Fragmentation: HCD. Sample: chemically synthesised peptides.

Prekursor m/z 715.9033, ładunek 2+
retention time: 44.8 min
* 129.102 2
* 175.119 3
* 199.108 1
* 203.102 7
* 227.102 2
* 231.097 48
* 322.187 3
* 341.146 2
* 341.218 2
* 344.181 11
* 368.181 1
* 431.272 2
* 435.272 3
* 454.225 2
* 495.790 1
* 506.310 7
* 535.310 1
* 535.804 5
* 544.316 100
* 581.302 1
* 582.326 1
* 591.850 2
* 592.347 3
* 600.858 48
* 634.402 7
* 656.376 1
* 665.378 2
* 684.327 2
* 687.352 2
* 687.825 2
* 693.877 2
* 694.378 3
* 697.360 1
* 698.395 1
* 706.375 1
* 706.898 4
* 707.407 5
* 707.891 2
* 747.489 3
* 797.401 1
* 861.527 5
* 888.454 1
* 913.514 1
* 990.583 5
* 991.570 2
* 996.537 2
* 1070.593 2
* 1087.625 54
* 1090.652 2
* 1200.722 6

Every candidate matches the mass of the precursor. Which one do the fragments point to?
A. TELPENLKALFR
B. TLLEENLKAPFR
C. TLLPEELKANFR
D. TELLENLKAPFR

Answer: A (TELPENLKALFR). Matched b and y ions stand at 20 for A, 3 for B, 3 for C and 9 for D.

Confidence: 0.99
Peak assignments: y1 at 175.12; internal-PE-28 at 199.11; a2 at 203.10; internal-PE at 227.10; b2 at 231.10; y2 at 322.19; internal-PEN at 341.15; b3 at 344.18; y7(2+) at 431.27; y3 at 435.27; y8(2+) at 495.79; y4 at 506.31; y9-18(2+) at 535.31; y9-17(2+) at 535.80; y9(2+) at 544.32; internal-PENLK at 582.33; y10-18(2+) at 591.85; y10-17(2+) at 592.35; y10(2+) at 600.86; y5 at 634.40; y11-18(2+) at 656.38; y11(2+) at 665.38; b6 at 684.33; p-18(2+) at 706.90; y6 at 747.49; b7 at 797.40; y7 at 861.53; y8 at 990.58; b9 at 996.54; y9-17 at 1070.59; y9 at 1087.63; y10 at 1200.72